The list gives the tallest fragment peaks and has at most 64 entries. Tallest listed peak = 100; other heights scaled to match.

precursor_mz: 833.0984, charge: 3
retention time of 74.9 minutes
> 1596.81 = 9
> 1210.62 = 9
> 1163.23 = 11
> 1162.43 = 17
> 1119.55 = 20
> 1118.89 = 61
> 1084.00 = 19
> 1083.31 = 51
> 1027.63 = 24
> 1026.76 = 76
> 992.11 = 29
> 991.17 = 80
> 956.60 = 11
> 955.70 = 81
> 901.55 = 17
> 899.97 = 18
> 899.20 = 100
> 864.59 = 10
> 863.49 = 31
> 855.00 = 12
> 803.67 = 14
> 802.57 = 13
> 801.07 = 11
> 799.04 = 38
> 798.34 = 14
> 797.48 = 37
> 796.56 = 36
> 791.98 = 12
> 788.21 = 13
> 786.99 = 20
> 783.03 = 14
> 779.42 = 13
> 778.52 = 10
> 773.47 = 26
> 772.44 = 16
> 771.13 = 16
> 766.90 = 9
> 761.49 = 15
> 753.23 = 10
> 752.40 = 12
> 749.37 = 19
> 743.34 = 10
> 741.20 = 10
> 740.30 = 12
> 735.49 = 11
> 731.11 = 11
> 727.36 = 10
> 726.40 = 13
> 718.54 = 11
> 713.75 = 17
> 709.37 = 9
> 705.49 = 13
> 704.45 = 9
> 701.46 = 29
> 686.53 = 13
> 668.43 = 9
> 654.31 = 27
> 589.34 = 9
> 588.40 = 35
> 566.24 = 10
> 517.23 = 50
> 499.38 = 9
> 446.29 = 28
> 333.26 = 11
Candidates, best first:
1. TGVDPALGGTGGQVTDAVEAIAAIASR [very likely, 90%]
Elemental formula: C105H177N31O39
Precursor error: -3.5 ppm
Explained intensity: 58%
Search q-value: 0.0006
Protein: Acyl-CoA dehydrogenase (PP_3638, Q88GT0)
Observed mass: 2496.273 Da
Stretches of unproven order: T1-L7, G8-V14, T15-D16
Labelled peaks:
m/z 333.26: y3
m/z 446.29: y4
m/z 499.38: y5-H2O
m/z 517.23: y5
m/z 588.40: y6
m/z 589.34: y6 iso1
m/z 654.31: b7
m/z 701.46: y7
m/z 713.75: b16²⁺
m/z 749.37: b17²⁺
m/z 772.44: y8
m/z 799.04: b18²⁺
m/z 863.49: b19²⁺
m/z 899.20: b20²⁺
m/z 901.55: y9
m/z 955.70: b21²⁺
m/z 991.17: b22²⁺
m/z 1026.76: b23²⁺
m/z 1083.31: b24²⁺
m/z 1118.89: b25²⁺
m/z 1162.43: b26²⁺
m/z 1210.62: b14
m/z 1596.81: b18

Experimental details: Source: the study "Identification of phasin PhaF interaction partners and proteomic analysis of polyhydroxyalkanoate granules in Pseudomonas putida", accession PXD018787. The analysed material came from Pseudomonas putida KT2440. The study identifies proteins interacting with the PHA granule phasin PhaF in Pseudomonas putida KT2440 by His6-PhaF pull-down compared with no-bait controls on Ni-Sepharose. Separately, the PHA granule-associated proteome was determined using granules isolated by glycerol or sucrose gradient methods from cells grown under nitrogen-limited, PHA-accumulating conditions. Sample details: strain: KT2440; material: PHA granules; medium: M63 nitrogen-limited minimal medium with 15 mM sodium octanoate; time: 24 hours; extract: sucrose gradient granule isolation. Digested with trypsin. Precursors were fragmented using CID; instrument: LTQ Orbitrap Velos. Fragment tolerance: 0.5 m/z.